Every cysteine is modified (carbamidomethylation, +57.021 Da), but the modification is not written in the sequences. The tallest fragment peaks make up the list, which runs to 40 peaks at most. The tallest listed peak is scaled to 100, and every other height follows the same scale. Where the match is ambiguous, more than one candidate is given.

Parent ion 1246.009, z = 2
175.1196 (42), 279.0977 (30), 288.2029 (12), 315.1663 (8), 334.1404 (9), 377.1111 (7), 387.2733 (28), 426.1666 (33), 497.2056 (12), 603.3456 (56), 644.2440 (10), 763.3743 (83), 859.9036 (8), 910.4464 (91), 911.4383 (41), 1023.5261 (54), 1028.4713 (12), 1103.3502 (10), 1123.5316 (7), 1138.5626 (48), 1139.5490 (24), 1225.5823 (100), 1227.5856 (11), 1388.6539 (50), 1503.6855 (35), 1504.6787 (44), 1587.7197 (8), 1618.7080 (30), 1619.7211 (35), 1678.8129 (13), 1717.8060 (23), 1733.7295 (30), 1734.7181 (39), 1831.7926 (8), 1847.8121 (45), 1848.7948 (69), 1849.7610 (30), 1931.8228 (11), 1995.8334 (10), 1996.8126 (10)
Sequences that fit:
1. YDFAM(ox)NDDDYSDLFCSEVIR (confidence 99%)
PTMs: oxidation on M5 | Calculated monoisotopic mass: 2489.9992 Da | Source protein: Lipoprotein (Bd3070, Q6MIS8) | Residues: 283-302 | Measured neutral mass: 2490.003 Da | Residues whose order the peaks leave open: Y1-D2, S16-E17
Peak labels: 1225.5823 [y10], 910.4464 [y7], 763.3743 [y6], 603.3456 [y5], 1023.5261 [y8], 1388.6539 [y11], 1138.5626 [y9], 1847.8121 [y15], 1504.6787 [y12 13C], 175.1196 [y1], 1734.7181 [y14 13C], 1619.7211 [y13 13C], 1503.6855 [y12], 426.1666 [b3], 1733.7295 [y14], 279.0977 [b2], 1618.7080 [y13], 387.2733 [y3], 288.2029 [y2], 497.2056 [b4], 644.2440 [b5], 1103.3502 [b9], 334.1404 [int DFA], 377.1111 [int M(ox)ND]

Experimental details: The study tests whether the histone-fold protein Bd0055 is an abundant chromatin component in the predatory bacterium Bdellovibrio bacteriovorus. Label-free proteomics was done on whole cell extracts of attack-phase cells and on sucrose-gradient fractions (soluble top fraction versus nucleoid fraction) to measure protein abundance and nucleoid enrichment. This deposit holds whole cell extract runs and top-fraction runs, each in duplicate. Peptides were produced with trypsin as the protease. For these spectra the fragmentation method was HCD.